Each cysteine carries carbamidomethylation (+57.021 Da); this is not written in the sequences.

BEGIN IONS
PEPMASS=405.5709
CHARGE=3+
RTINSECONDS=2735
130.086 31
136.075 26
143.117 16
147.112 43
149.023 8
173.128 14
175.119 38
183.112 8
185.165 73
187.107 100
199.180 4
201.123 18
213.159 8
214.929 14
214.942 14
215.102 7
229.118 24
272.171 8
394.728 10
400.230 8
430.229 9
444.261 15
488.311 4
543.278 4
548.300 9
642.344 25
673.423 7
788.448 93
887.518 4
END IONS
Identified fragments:
m/z 147.112: y1
m/z 488.311: y4
m/z 673.423: y6
m/z 788.448: y7
m/z 394.728: y7++
m/z 887.518: y8
m/z 444.261: y8++
m/z 213.159: b2
m/z 130.086: y1-NH3
m/z 185.165: a2
m/z 187.107: int. DV-CO
m/z 201.123: int. LD-CO
m/z 215.102: int. DV
m/z 229.118: int. LD
Peptide call: VLDVDGKQ[+0.9840]LVK
Match probability: 95%
Runners-up: none in contention
Modifications: deamidation on Q8 | Elemental formula: C54H95N13O18 | Calculated mass: 1213.6918 Da | Precursor error: -0.8 ppm | Residues whose order the peaks leave open: V1-L2, G6-K7, Q8-V10

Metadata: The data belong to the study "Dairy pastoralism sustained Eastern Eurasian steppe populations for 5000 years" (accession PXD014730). Sample conditions: organism: Homo sapiens (ancient); material: dental calculus; extract: demineralized, SP3 protein extraction. Cleaved with trypsin. The peptides were measured on Q Exactive.